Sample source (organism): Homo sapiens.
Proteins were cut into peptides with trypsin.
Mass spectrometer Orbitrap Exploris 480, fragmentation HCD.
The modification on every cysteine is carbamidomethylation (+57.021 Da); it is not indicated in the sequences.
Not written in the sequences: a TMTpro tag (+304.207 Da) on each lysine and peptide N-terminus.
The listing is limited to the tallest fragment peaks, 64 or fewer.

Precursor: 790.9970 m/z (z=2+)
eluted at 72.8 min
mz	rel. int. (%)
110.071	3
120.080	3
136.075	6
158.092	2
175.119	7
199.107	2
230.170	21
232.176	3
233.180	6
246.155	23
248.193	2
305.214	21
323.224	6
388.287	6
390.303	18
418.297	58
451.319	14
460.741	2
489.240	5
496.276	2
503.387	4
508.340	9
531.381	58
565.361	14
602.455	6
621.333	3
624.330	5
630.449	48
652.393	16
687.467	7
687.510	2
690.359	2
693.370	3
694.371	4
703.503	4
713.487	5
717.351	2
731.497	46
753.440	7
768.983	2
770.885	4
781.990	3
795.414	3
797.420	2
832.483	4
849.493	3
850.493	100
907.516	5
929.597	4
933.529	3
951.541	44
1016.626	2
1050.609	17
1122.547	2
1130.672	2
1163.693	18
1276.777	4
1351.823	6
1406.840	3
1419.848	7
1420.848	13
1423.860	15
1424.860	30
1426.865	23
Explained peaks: [(451.319, "y1"), (508.340, "y2"), (565.361, "y3"), (652.393, "y4"), (753.440, "y5"), (850.493, "y6"), (951.541, "y7"), (1050.609, "y8"), (1163.693, "y9"), (418.297, "b1"), (531.381, "b2"), (630.449, "b3"), (731.497, "b4"), (929.597, "b6"), (1016.626, "b7"), (1130.672, "b9"), (832.483, "y6-H2O"), (933.529, "y7-H2O"), (713.487, "b4-H2O"), (390.303, "a1"), (503.387, "a2"), (602.455, "a3"), (703.503, "a4"), (781.990, "prec-H2O++"), (199.107, "internal TP"), (305.214, "whole tag")]
Candidates, best first:
1. LLVTPTSGGK	high, 99%
Modifications: only the fixed ones | Chemical formula: C59[13C]14H127N13[15N]4O20 | Theoretical neutral mass: 1579.9794 Da | Precursor mass error: +0.0 ppm | Matched intensity: 68% | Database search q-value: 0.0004 | From protein: Collagen alpha-1(XIV) chain (COL14A1, Q05707) | Protein positions: 62-71 | Organism: Homo sapiens | Stretches of unproven order: none